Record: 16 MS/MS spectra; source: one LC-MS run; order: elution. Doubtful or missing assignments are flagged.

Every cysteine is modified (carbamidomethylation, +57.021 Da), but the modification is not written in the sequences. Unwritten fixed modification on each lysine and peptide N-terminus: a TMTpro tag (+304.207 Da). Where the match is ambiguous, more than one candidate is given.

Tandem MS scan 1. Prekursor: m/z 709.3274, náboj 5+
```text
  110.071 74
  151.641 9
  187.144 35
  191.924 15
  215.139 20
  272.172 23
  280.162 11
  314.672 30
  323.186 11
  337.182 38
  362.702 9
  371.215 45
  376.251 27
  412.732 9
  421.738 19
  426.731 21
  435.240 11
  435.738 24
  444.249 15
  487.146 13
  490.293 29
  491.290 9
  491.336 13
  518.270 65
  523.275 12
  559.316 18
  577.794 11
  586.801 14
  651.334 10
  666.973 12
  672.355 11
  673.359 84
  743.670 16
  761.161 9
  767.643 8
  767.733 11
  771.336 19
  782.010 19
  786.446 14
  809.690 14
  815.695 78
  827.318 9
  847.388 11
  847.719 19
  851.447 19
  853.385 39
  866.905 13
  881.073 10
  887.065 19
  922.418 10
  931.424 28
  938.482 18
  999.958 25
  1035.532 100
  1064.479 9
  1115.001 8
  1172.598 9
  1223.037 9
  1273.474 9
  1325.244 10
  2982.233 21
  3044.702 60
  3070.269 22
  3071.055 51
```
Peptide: ANS(+79.97)NLTLTDTEHENTETDHPSSLQNHPR 0.99
Modifications: phosphorylation on S3
Bond coverage: 19 of 27
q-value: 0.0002
Protein's organism: Mus musculus
Precursor neutral mass: 3541.601 Da
Labelled peaks: {"immonium H": 110.071, "internal LT-CO": 187.144, "internal LT": 215.139, "y2": 272.172, "b1": 376.251, "b2": 490.293, "y9^2": 518.270, "y4": 523.275, "b3-H3PO4": 559.316, "y10-H2O^2": 577.794, "y10^2": 586.801, "y5": 651.334, "y17^3": 666.973, "b4-H3PO4": 673.359, "y19^3": 743.670, "b4": 771.336, "y20^3": 782.010, "b5-H3PO4": 786.446, "y21^3": 815.695, "y7": 851.447, "y22^3": 853.385, "y15^2": 866.905, "y23^3": 887.065, "y16-H2O^2": 922.418, "y16^2": 931.424, "y8": 938.482, "y17^2": 999.958, "y9": 1035.532, "y18^2": 1064.479, "y19^2": 1115.001, "y10": 1172.598, "y21^2": 1223.037}

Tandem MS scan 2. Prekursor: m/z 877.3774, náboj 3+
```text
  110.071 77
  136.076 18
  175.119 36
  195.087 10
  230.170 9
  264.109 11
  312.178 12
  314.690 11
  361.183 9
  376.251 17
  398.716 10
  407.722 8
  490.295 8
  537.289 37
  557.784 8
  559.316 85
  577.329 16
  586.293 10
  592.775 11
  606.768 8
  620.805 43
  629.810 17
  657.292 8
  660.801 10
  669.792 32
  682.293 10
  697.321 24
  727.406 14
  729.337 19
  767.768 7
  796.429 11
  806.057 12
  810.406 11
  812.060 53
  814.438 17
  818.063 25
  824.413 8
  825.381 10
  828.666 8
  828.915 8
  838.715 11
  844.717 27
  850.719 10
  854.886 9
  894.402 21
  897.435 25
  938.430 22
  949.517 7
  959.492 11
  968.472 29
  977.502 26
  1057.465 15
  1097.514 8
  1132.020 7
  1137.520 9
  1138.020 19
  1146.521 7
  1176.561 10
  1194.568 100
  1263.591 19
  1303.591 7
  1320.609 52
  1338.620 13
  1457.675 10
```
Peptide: AGGS(+79.97)PASYHGS(+79.97)PEASLCPQHR 0.99
Modifications: phosphorylation on S4 and phosphorylation on S11
Bond coverage: 14 of 20
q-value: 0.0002
Protein's organism: Mus musculus
Precursor neutral mass: 2629.110 Da
Labelled peaks: {"immonium H": 110.071, "immonium Y": 136.076, "y1": 175.119, "internal HG": 195.087, "y2": 312.178, "b1": 376.251, "b3": 490.295, "y4": 537.289, "b9-H3PO4^2": 557.784, "b4-H3PO4": 559.316, "b10-H3PO4^2": 586.293, "b9^2": 606.768, "b4": 657.292, "b11-H3PO4^2": 669.792, "y5": 697.321, "b6-H3PO4": 727.406, "y13-H3PO4^2": 729.337, "y6": 810.406, "b7-H3PO4": 814.438, "b6": 825.381, "precursor-H3PO4^3": 844.717, "b7-H2O": 894.402, "y7": 897.435, "y17-H3PO4^2": 938.430, "y8": 968.472, "b8-H3PO4": 977.502, "b8-H2O": 1057.465, "y9": 1097.514, "y10-H2O": 1176.561, "y10": 1194.568, "y11-H3PO4": 1263.591, "y12-H3PO4": 1320.609, "y13-H3PO4": 1457.675}

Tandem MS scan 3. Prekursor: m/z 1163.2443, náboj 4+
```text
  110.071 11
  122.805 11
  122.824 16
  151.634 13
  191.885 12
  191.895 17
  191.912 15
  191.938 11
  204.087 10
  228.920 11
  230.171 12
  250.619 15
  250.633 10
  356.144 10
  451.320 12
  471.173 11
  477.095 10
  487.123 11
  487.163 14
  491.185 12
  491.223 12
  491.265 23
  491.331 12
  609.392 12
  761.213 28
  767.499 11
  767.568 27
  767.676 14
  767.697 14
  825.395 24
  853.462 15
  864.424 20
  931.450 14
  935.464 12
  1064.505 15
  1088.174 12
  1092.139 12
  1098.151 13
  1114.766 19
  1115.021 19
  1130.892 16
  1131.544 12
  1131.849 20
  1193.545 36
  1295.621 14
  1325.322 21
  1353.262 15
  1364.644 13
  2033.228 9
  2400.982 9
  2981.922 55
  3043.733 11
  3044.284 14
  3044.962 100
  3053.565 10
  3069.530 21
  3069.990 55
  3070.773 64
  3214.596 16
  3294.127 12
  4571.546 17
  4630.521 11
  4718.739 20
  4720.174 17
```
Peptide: AETEEAEEPEEDGEDNASGSAS(+79.97)KHS(+79.97)PTEDDESAK 0.30; or AETEEAEEPEEDGEDNAS(+79.97)GSASKHS(+79.97)PTEDDESAK 0.30; or AETEEAEEPEEDGEDNASGS(+79.97)ASKHS(+79.97)PTEDDESAK 0.30; or anything else 0.10
Protein's organism: Mus musculus
Precursor neutral mass: 4648.948 Da
Labelled peaks, taking the likeliest candidate: {"immonium H": 110.071, "y1": 451.320, "y3": 609.392, "y5": 853.462, "b5": 864.424, "b6": 935.464, "b7": 1064.505, "b8": 1193.545, "y9": 1295.621, "y10-H3PO4": 1364.644}

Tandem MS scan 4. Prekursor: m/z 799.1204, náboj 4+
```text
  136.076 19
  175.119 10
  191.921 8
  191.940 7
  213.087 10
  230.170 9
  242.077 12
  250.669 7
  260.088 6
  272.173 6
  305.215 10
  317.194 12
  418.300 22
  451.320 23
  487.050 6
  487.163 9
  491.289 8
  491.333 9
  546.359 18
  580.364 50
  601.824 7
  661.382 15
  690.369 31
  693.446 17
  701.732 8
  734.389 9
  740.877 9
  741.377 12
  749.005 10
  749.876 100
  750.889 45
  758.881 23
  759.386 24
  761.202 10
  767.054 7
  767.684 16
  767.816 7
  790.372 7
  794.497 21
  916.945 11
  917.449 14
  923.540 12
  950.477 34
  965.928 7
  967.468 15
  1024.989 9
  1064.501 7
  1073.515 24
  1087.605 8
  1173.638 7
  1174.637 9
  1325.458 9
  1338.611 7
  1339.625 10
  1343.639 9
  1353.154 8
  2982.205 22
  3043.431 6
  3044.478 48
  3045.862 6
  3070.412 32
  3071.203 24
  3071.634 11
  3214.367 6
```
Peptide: LQDSSDPDTGSEEEVSSRLS(+79.97)PPHSPR 0.85; or anything else 0.15
Modifications: phosphorylation on S20
Bond coverage: 7 of 25
Protein's organism: Mus musculus
Precursor neutral mass: 3192.452 Da
Labelled peaks: {"y1": 175.119, "y2": 272.173, "tag ion": 305.215, "b1": 418.300, "b2": 546.359, "y11-H3PO4^2": 601.824, "b3": 661.382, "y6": 690.369, "y7-H3PO4": 759.386, "y17-H3PO4^2": 916.945, "y17-H3PO4^2 iso1": 917.449, "b6": 950.477, "y18-H3PO4^2": 967.468, "y19-H3PO4^2": 1024.989, "y20-H3PO4^2": 1073.515}

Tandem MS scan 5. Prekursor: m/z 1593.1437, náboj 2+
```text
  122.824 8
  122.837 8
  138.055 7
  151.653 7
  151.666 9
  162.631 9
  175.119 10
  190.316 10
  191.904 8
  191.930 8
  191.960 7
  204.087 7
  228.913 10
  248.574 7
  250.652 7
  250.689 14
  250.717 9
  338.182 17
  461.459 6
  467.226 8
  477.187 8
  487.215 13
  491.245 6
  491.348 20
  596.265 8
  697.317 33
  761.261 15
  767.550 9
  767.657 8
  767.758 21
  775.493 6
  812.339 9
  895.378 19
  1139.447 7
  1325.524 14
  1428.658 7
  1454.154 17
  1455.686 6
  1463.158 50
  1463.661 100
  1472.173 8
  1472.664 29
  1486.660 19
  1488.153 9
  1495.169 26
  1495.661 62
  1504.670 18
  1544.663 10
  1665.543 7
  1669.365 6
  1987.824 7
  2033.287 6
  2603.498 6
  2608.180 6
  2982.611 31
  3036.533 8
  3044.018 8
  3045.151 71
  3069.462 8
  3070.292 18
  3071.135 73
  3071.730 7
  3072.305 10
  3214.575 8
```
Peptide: GLM(+15.99)AGGRPEGQYS(+79.97)EDEDT(+79.97)DTEEYR 0.70; or GLM(+15.99)AGGRPEGQY(+79.97)SEDEDT(+79.97)DTEEYR 0.20
Protein's organism: Mus musculus
Precursor neutral mass: 3184.273 Da
Labelled peaks, taking the likeliest candidate: {"y1": 175.119, "y2": 338.182, "y3": 467.226, "y4": 596.265, "y5": 697.317, "y6": 812.339, "y7-H3PO4": 895.378, "y9-H3PO4": 1139.447}

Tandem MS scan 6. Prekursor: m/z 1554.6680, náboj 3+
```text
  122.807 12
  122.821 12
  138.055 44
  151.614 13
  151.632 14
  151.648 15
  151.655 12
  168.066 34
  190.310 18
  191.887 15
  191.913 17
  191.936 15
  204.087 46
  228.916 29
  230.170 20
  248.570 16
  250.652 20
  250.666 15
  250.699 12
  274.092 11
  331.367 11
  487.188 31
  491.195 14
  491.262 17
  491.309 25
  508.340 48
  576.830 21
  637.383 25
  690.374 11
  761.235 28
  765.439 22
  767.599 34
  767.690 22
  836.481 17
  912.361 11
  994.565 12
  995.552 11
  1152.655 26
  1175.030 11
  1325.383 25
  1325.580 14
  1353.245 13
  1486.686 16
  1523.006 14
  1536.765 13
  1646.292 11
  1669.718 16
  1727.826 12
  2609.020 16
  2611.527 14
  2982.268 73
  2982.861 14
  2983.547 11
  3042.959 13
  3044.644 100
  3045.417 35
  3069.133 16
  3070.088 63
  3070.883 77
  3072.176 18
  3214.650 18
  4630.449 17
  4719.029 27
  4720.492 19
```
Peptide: KEGGGDSS(+79.97)ASS(+79.97)PTEEEQEQGEMSACSDEGTAQEGK 0.15; or KEGGGDS(+79.97)SASS(+79.97)PTEEEQEQGEMSACSDEGTAQEGK 0.10; or KEGGGDSS(+79.97)ASSPTEEEQEQGEMSACS(+79.97)DEGTAQEGK 0.05; or KEGGGDS(+79.97)SASSPTEEEQEQGEMSACS(+79.97)DEGTAQEGK 0.05; or anything else 0.65
Precursor neutral mass: 4660.982 Da
Labelled peaks, taking the likeliest candidate: {"y2-NH3": 491.309, "y2": 508.340, "b6^2": 576.830, "y3": 637.383, "b9-H3PO4^2": 690.374, "y4": 765.439, "y5": 836.481, "y7": 994.565, "b6": 1152.655}

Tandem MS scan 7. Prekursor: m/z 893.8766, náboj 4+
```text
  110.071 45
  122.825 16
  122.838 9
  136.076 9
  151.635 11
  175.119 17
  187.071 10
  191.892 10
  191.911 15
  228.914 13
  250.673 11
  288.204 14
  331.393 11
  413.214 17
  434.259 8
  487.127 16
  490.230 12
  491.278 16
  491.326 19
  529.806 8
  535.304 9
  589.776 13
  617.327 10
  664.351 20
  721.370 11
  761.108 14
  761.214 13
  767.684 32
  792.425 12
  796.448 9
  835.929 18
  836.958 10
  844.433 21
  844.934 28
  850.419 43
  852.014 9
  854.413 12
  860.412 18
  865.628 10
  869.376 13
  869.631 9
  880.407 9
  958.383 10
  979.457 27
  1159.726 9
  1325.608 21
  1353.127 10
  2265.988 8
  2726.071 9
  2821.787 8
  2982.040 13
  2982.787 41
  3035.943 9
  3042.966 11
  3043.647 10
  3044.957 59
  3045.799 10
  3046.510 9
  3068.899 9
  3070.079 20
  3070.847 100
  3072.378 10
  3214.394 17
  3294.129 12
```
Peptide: ETEGEEQAQYM(+15.99)HVGS(+79.97)CQHLS(+79.97)SSAEELR 0.25; or ETEGEEQAQYM(+15.99)HVGS(+79.97)CQHLSSS(+79.97)AEELR 0.20; or ETEGEEQAQY(+79.97)M(+15.99)HVGSCQHLS(+79.97)SSAEELR 0.15; or ETEGEEQAQYM(+15.99)HVGS(+79.97)CQHLSS(+79.97)SAEELR 0.15; or anything else 0.25
Precursor neutral mass: 3571.477 Da
Labelled peaks, taking the likeliest candidate: {"immonium H": 110.071, "immonium Y": 136.076, "y1": 175.119, "y2": 288.204, "b1": 434.259, "b2": 535.304, "y5": 617.327, "b3": 664.351, "b4": 721.370, "b5": 850.419, "y8-H3PO4": 860.412, "precursor-H3PO4^4": 869.376, "precursor-H3PO4^4 iso1": 869.631, "y8": 958.383, "b6": 979.457}

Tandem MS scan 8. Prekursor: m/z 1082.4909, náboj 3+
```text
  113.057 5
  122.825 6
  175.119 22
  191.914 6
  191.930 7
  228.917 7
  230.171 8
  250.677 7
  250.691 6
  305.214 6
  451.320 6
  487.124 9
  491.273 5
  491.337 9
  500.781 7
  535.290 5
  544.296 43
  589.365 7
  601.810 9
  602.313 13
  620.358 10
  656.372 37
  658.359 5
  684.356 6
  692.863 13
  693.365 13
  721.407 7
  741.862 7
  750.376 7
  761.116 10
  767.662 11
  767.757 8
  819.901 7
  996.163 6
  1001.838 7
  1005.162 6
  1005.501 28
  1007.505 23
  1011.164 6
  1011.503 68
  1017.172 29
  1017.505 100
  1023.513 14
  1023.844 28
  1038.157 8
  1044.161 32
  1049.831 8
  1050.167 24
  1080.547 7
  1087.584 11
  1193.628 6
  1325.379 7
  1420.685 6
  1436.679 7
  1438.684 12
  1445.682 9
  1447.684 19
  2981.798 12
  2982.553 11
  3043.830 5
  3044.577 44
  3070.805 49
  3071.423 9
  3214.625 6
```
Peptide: SEVTSQSGLSNSS(+79.97)DS(+79.97)LDSSTRPPSVTR 0.40; or SEVTSQSGLS(+79.97)NSSDS(+79.97)LDSSTRPPSVTR 0.30; or SEVTSQSGLSNS(+79.97)SDS(+79.97)LDSSTRPPSVTR 0.25
Protein's organism: Mus musculus
Precursor neutral mass: 3244.451 Da
Labelled peaks, taking the likeliest candidate: {"y1": 175.119, "tag ion": 305.214, "y9^2": 500.781, "y10-H2O^2": 535.290, "y10^2": 544.296, "y11^2": 601.810, "y11^2 iso1": 602.313, "b3": 620.358, "y6": 656.372, "y13-H3PO4^2": 692.863, "y13-H3PO4^2 iso1": 693.365, "b4": 721.407, "y14-H3PO4^2": 750.376, "precursor-H3PO4^3": 1049.831, "precursor-H3PO4^3 iso1": 1050.167, "b8": 1080.547, "y10": 1087.584, "b9": 1193.628}

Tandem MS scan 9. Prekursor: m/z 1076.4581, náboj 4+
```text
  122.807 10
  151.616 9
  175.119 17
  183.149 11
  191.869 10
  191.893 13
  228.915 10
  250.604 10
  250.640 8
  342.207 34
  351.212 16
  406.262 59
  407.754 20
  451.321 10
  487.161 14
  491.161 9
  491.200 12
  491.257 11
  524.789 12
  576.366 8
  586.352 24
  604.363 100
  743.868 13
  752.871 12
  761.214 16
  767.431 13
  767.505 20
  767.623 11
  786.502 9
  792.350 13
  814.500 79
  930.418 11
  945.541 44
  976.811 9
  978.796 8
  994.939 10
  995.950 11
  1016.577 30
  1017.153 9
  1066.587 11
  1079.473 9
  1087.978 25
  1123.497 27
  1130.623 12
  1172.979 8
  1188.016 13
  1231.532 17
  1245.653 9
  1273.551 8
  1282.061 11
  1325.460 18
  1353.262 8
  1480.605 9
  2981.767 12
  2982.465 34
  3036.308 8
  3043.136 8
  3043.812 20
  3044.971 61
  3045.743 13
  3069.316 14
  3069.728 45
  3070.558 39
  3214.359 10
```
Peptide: TPTPLMANDS(+79.97)TETSEAGEEEEDHEGDS(+79.97)ENKER 0.65; or TPTPLMANDST(+79.97)ETSEAGEEEEDHEGDS(+79.97)ENKER 0.25; or TPTPLMANDSTET(+79.97)SEAGEEEEDHEGDS(+79.97)ENKER 0.05
Precursor neutral mass: 4301.803 Da
Labelled peaks, taking the likeliest candidate: {"y1": 175.119, "b1": 406.262, "y6-H3PO4^2": 524.789, "a3": 576.366, "b3-H2O": 586.352, "b3": 604.363, "y10-H3PO4^2": 743.868, "a5": 786.502, "b5": 814.500, "y13-H3PO4^2": 930.418, "b6": 945.541, "y14-H3PO4^2": 994.939, "b7": 1016.577, "y16-H3PO4^2": 1087.978, "y17-H3PO4^2": 1123.497, "b8": 1130.623, "y18-H3PO4^2": 1188.016, "y19-H3PO4^2": 1231.532, "b9": 1245.653, "y20-H3PO4^2": 1282.061, "y23-H3PO4^2": 1480.605}

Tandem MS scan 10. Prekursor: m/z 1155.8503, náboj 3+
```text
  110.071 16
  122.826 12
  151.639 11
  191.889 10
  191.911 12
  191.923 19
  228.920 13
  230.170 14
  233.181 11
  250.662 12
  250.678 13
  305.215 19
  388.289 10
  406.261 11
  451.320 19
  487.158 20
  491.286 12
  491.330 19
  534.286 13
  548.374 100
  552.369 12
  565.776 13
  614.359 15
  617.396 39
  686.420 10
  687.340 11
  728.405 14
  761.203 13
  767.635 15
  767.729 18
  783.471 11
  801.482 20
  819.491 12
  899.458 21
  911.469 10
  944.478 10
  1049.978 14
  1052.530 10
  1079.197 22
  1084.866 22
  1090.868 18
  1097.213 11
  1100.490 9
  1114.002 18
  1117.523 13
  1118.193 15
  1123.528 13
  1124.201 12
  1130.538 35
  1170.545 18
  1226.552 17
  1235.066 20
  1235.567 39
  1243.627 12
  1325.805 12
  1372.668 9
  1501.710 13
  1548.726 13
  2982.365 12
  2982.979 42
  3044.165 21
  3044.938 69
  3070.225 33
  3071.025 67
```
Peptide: TAHNSEADLEES(+79.97)FNEHELEPSS(+79.97)PK 0.98
Modifications: phosphorylation on S12 and phosphorylation on S22
Bond coverage: 11 of 23
Protein's organism: Mus musculus
Precursor neutral mass: 3464.529 Da
Labelled peaks: {"immonium H": 110.071, "tag ion": 305.215, "b1": 406.261, "y1": 451.320, "y2": 548.374, "b8^2": 565.776, "b3": 614.359, "y3-H3PO4": 617.396, "b4": 728.405, "y5-H3PO4": 801.482, "y5": 899.458, "b6": 944.478, "b17-H3PO4^2": 1114.002, "b8": 1130.538, "b18-H3PO4^2": 1170.545, "b19-H3PO4^2": 1235.066, "b19-H3PO4^2 iso1": 1235.567, "b9": 1243.627, "b10": 1372.668, "b11": 1501.710}

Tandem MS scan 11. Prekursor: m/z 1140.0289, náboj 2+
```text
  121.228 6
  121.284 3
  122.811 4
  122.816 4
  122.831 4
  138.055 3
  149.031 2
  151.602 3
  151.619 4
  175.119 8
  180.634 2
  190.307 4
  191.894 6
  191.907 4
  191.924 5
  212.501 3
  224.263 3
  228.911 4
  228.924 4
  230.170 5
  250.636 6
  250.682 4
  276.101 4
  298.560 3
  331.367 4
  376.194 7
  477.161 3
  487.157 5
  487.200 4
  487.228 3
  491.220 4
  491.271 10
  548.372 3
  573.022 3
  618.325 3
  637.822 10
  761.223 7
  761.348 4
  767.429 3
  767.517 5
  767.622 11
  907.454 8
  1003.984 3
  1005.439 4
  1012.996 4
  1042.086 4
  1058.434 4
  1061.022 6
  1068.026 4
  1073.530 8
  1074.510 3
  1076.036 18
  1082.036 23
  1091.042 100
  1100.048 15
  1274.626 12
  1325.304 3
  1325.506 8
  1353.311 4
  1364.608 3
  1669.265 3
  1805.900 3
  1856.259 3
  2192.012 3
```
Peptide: S(+79.97)SSLMDIREEELEGGSR 0.40; or SS(+79.97)SLMDIREEELEGGSR 0.25; or SSS(+79.97)LMDIREEELEGGSR 0.25
Protein's organism: Mus musculus
Precursor neutral mass: 2278.043 Da
Labelled peaks, taking the likeliest candidate: {"y1": 175.119, "y4": 376.194, "y5-H2O": 487.228, "y6": 618.325, "b8^2": 637.822, "b6-H3PO4": 907.454, "b16-H3PO4^2": 1003.984, "b6": 1005.439, "precursor-H3PO4^2": 1091.042, "b8": 1274.626, "b13-H3PO4": 1805.900}

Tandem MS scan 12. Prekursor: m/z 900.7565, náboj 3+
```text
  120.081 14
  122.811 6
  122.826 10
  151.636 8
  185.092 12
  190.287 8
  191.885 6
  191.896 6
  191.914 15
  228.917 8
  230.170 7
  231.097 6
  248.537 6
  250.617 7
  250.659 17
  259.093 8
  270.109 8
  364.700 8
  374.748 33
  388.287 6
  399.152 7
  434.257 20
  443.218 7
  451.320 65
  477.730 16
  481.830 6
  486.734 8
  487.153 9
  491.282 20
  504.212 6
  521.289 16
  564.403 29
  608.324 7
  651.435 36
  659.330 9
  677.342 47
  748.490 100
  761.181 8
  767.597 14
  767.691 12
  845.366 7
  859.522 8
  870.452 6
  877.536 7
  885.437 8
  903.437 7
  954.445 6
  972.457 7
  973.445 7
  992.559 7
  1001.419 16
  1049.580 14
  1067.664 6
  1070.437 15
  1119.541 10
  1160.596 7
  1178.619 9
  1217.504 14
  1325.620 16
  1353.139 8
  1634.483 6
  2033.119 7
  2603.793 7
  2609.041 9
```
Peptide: ESSS(+79.97)PESFGTEEGDEPSLK 0.95
Modifications: phosphorylation on S4
Bond coverage: 12 of 18
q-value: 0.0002
Protein's organism: Mus musculus
Precursor neutral mass: 2699.248 Da
Labelled peaks: {"immonium F": 120.081, "internal PS": 185.092, "internal TE": 231.097, "internal EE": 259.093, "y4^2": 374.748, "internal GDEP": 399.152, "b1": 434.257, "y1": 451.320, "b2": 521.289, "y2": 564.403, "b3": 608.324, "y3": 651.435, "b4-H3PO4": 677.342, "y4": 748.490, "y5-H2O": 859.522, "y5": 877.536, "b6-H3PO4": 903.437, "y6": 992.559, "b6": 1001.419, "y7": 1049.580, "b7-H2O": 1070.437, "y8": 1178.619, "b8-H2O": 1217.504}

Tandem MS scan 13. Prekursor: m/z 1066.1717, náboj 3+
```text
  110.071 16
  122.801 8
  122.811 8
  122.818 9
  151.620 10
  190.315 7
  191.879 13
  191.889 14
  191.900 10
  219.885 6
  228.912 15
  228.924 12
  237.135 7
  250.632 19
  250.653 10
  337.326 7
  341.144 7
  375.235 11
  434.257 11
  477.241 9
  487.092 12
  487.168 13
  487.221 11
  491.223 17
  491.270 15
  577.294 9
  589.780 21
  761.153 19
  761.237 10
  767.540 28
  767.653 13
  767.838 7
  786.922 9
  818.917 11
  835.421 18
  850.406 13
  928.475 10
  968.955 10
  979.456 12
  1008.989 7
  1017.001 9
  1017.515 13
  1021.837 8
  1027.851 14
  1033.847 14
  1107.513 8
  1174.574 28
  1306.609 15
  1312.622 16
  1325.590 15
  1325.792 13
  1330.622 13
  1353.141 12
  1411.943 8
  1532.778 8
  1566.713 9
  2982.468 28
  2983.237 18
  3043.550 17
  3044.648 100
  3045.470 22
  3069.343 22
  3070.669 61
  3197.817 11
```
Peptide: ETEGEEQAQLLHVSS(+79.97)PNLASDSDLSR 0.85; or anything else 0.15
Modifications: phosphorylation on S15
Bond coverage: 11 of 25
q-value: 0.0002
Protein's organism: Mus musculus
Precursor neutral mass: 3195.493 Da
Labelled peaks: {"immonium H": 110.071, "y3": 375.235, "b1": 434.257, "y5": 577.294, "b12^2": 835.421, "b5": 850.406, "b14^2": 928.475, "b6": 979.456, "b7": 1107.513, "y11": 1174.574, "b9": 1306.609, "y13-H3PO4": 1330.622, "b11": 1532.778}

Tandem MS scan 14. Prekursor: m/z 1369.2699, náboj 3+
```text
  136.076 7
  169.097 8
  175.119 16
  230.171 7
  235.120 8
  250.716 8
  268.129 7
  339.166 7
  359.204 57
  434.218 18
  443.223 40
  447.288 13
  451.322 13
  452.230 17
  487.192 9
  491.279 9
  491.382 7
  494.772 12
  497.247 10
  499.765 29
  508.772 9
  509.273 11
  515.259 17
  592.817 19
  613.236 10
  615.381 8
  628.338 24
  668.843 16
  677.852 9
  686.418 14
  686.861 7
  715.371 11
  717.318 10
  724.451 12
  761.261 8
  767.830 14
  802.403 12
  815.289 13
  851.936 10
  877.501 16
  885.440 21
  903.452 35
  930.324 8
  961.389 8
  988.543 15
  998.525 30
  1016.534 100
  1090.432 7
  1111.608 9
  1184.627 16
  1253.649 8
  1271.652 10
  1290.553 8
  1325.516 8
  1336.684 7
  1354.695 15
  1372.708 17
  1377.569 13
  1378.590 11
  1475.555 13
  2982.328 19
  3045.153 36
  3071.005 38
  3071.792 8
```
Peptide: GEHSSTLPASTPS(+79.97)YTSGTSPTSLSSLEEDSDSS(+79.97)PSR 0.50; or GEHSSTLPASTPSYTSGTS(+79.97)PTSLSSLEEDSDS(+79.97)SPSR 0.20; or GEHSSTLPASTPSYTS(+79.97)GTSPTSLSSLEEDSDS(+79.97)SPSR 0.05; or GEHSSTLPASTPS(+79.97)YTSGTSPTSLSSLEEDSDS(+79.97)SPSR 0.05; or anything else 0.20
Precursor neutral mass: 4104.788 Da
Labelled peaks, taking the likeliest candidate: {"immonium Y": 136.076, "internal PA": 169.097, "y1": 175.119, "y3": 359.204, "b6-H2O^2": 443.223, "b6^2": 452.230, "b2": 491.279, "b7-H2O^2": 499.765, "b7^2": 508.772, "b7^2 iso1": 509.273, "y5-H3PO4": 515.259, "b9^2": 592.817, "y5": 613.236, "b3": 628.338, "b11-H2O^2": 677.852, "b11^2": 686.861, "b4": 715.371, "y7-H3PO4": 717.318, "b5": 802.403, "y7": 815.289, "b6-H2O": 885.440, "b6": 903.452, "y8": 930.324, "y9-H3PO4": 961.389, "a7": 988.543, "b7-H2O": 998.525, "b7": 1016.534, "y10-H3PO4": 1090.432, "b9": 1184.627, "b10-H2O": 1253.649, "b10": 1271.652, "y12-H3PO4": 1290.553, "b11-H2O": 1354.695, "b11": 1372.708, "y13-H3PO4": 1377.569, "y13": 1475.555}

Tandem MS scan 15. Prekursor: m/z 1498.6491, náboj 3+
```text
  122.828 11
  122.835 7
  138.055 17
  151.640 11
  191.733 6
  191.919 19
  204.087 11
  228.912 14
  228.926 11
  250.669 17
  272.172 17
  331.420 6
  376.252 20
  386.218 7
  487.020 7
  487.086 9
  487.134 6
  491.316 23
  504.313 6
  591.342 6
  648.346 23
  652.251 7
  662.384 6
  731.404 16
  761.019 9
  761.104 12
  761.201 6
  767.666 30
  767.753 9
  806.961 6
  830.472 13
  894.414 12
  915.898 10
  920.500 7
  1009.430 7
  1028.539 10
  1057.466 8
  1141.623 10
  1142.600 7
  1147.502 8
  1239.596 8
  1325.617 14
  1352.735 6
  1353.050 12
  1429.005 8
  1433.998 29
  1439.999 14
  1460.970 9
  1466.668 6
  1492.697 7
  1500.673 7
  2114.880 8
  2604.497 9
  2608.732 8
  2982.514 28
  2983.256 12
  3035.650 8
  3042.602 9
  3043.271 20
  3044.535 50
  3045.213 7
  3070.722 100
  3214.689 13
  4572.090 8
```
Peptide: AQSAS(+79.97)VES(+79.97)IPEVLEECTSPADHSDSASVHDMDYVNPR 0.25; or AQSAS(+79.97)VESIPEVLEECTSPADHSDSAS(+79.97)VHDMDYVNPR 0.20; or AQSAS(+79.97)VESIPEVLEECTS(+79.97)PADHSDSASVHDMDYVNPR 0.15; or AQSAS(+79.97)VESIPEVLEECTSPADHSDS(+79.97)ASVHDMDYVNPR 0.15; or anything else 0.25
Precursor neutral mass: 4492.925 Da
Labelled peaks, taking the likeliest candidate: {"y2": 272.172, "b1": 376.252, "y3": 386.218, "b2": 504.313, "b3": 591.342, "y5": 648.346, "b4": 662.384, "b5-H3PO4": 731.404, "b6-H3PO4": 830.472, "y7": 894.414, "y8": 1009.430, "b9-H3PO4": 1239.596, "y27-NH3": 3043.271}

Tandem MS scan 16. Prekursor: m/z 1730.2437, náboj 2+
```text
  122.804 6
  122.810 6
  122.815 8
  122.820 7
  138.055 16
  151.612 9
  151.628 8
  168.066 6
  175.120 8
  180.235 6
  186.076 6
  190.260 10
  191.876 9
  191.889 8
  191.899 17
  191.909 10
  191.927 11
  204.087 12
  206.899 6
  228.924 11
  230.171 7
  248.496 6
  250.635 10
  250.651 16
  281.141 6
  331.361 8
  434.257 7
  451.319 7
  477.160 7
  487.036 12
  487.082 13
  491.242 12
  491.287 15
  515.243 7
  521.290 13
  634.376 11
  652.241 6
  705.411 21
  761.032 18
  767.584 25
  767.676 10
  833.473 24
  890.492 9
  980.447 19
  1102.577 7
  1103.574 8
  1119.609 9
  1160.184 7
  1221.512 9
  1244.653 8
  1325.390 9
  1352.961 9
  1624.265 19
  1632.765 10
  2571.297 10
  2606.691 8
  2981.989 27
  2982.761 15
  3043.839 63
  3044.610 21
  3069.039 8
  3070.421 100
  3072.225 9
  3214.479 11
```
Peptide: ESLAQGPDAATADELS(+79.97)SLGS(+79.97)DSEANGFAER 0.35; or ESLAQGPDAATADELSS(+79.97)LGS(+79.97)DSEANGFAER 0.25; or ESLAQGPDAAT(+79.97)ADELSSLGS(+79.97)DSEANGFAER 0.20; or anything else 0.20
Precursor neutral mass: 3458.473 Da
Labelled peaks, taking the likeliest candidate: {"y1": 175.120, "b1": 434.257, "b2": 521.290, "b3": 634.376, "b4": 705.411, "b5": 833.473, "b6": 890.492, "y9": 980.447, "b8": 1102.577, "b8 iso1": 1103.574, "y12-H3PO4": 1221.512, "b10": 1244.653}

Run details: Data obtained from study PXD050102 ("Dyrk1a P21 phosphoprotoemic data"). The specimen is from Mus musculus. Experimental condition: material: whole brain; time: postnatal day 21; extract: phosphopeptide immunoaffinity enrichment. The digestion used trypsin. Instrument and fragmentation method: Orbitrap Fusion, HCD.